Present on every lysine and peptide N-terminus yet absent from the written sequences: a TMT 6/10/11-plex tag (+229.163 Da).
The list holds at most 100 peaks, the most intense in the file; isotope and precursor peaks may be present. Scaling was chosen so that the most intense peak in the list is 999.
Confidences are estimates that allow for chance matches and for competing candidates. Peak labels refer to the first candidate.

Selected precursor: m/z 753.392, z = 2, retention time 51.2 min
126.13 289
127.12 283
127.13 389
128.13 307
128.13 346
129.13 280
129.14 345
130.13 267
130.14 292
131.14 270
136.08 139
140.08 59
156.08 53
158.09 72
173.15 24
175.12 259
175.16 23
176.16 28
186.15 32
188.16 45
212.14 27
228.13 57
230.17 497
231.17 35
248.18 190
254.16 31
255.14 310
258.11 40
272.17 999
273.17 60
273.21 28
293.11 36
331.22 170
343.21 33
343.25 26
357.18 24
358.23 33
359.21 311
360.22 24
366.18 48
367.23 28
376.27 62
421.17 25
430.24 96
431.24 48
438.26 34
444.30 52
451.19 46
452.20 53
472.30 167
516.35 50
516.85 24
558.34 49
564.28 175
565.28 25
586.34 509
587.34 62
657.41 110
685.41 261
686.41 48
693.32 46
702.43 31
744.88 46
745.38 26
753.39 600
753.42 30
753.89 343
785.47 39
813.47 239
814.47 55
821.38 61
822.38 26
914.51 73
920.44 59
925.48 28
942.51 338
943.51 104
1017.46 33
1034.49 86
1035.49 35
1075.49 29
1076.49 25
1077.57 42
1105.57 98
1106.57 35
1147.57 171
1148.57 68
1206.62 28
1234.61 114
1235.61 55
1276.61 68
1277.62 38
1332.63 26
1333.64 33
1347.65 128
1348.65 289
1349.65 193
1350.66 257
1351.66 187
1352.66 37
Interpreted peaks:
175.12,y1+ +R
272.17,y2+ +P
564.28,y4+ +YE
693.32,y5+ +E
821.38,y6+ +Q
920.44,y7+ +V
1034.49,y8+ +N
1147.57,y9+ +L
359.21,b1+ +E
472.30,b2+ +L
586.34,b3+ +N
685.41,b4+ +V
813.47,b5+ +Q
942.51,b6+ +E
1105.57,b7+ +Y
1234.61,b8+ +E
158.09,y1-NH3+
254.16,y2-H2O+
255.14,y2-NH3+
1017.46,y8-NH3+
925.48,b6-NH3+
331.22,a1+
444.30,a2+
558.34,a3+
657.41,a4+
785.47,a5+
914.51,a6+
1077.57,a7+
1206.62,a8+
744.88,precursor-NH3++
753.39,precursor++
228.13,LN internal
258.11,QE internal
293.11,EY internal
357.18,VQE internal
421.17,QEY internal
136.08,imm(Y)
230.17,intact tag
126.13,tag reporter
127.12,tag reporter
127.13,tag reporter
128.13,tag reporter
128.13,tag reporter
129.13,tag reporter
129.14,tag reporter
130.13,tag reporter
130.14,tag reporter
131.14,tag reporter
231.17,intact tag iso1
273.17,y2+ iso1
360.22,b1+ iso1
565.28,y4+ iso1
587.34,b3+ iso1
686.41,b4+ iso1
745.38,precursor-NH3++ iso1
753.89,precursor++ iso1
814.47,b5+ iso1
822.38,y6+ iso1
943.51,b6+ iso1
1035.49,y8+ iso1
1106.57,b7+ iso1
1148.57,y9+ iso1
1235.61,b8+ iso1
Call: ELNVQEYEPR
Probability correct: 99%
Modified residues: only the fixed ones
Calculated monoisotopic mass: 1504.7725 Da
Bonds covered: 9 of 9
Protein's organism: Drosophila melanogaster
Precursor neutral mass: 1504.769 Da
Stretches of unproven order: none

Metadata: The biological source of the sample is Drosophila melanogaster. Recorded for this sample: run type: fraction series; strain: w1118; material: thorax (skeletal muscle), male; mixed conditions: age 1 week and 8 weeks; fraction: 2. The proteins were cleaved with trypsin. The measurements used Orbitrap Fusion as the mass spectrometer and HCD for fragmentation.